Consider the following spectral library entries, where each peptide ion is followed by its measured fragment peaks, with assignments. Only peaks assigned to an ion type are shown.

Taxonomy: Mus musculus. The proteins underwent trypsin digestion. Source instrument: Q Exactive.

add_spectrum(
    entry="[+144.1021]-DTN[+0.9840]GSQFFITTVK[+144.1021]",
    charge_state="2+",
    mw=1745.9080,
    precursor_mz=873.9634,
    MZ=np.array([533.233, 291.215, 505.239, 476.211, 748.322, 592.379, 390.283, 895.394, 260.136, 145.109, 491.330, 730.314, 120.081, 1042.459, 620.262, 705.461, 602.253, 852.532, 999.605, 867.400, 592.270, 720.327, 458.200, 361.184, 295.143, 1014.468]),
    y=np.array([100, 79, 48, 47, 38, 35, 32, 31, 28, 26, 23, 20, 18, 16, 15, 15, 14, 12, 10, 10, 9, 9, 7, 7, 5, 5]),
    label=["b4", "y1", "a4", "b3", "b6", "y4", "y2", "b7", "b1", "cleaved tag", "y3", "b6-H2O", "imm F", "b8", "b5", "y5", "b5-H2O", "y6", "y7", "a7", "a5", "a6", "b3-H2O", "b2", "internal FF", "a8"]
)
Confidence: 99%

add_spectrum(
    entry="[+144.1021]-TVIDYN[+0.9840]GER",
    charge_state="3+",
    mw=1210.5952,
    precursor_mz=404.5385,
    MZ=np.array([136.076, 361.183, 345.225, 476.210, 175.119, 246.157, 145.108, 573.337, 459.183, 218.162, 458.309, 158.092, 317.231, 639.274, 344.156, 430.314, 458.199, 304.161, 187.071, 327.215, 159.076, 286.151, 287.135, 173.056, 102.055, 302.098, 112.087, 145.061, 343.172]),
    y=np.array([100, 53, 40, 39, 33, 32, 23, 20, 14, 13, 11, 10, 8, 6, 6, 6, 5, 4, 4, 4, 4, 3, 3, 3, 2, 2, 2, 2, 2]),
    label=["imm Y", "y3", "b2", "y4", "y1", "b1", "cleaved tag", "b4", "y4-NH3", "a1", "b3", "y1-NH3", "a2", "y5", "y3-NH3", "a3", "y4-H2O", "y2", "internal GE", "b2-H2O", "internal GE-CO", "y2-H2O", "y2-NH3", "internal N[+0.9840]G", "imm E", "internal N[+0.9840]GE", "imm R-NH3", "internal N[+0.9840]G-CO", "y3-H2O"]
)
Confidence: 99%